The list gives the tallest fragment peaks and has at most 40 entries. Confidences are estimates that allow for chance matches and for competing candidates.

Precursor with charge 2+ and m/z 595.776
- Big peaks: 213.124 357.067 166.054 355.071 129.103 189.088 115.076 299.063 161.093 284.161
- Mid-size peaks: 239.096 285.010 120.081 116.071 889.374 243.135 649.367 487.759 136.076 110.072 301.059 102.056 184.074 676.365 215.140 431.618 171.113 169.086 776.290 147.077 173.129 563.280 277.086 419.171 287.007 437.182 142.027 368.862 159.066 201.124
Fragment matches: 166.054 is y1+ +M[+15.9949], 776.290 is y6+, 889.374 is y7+ +L, 189.088 is b2+ +TS, 277.086 is y2-NH3+, 284.161 is b3-H2O+, 161.093 is a2+, 102.056 is Imm-E, 110.072 is Imm-H
Putative peptide: TSILSHEEQM[+15.9949] (confidence 0.90)
Modified residues: oxidation on M10; Chemical formula: C48H79N13O20S; Matched intensity: 24%; Backbone bonds with an ion: 4 of 9; Source protein: Versican core protein (Vcan, Q62059); Species: Mus musculus; Precursor neutral mass: 1189.537 Da

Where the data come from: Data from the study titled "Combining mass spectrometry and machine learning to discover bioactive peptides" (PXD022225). The sample was prepared from Mus musculus. No enzymatic digestion preceded the measurement of these peptides. The method of fragmentation was HCD.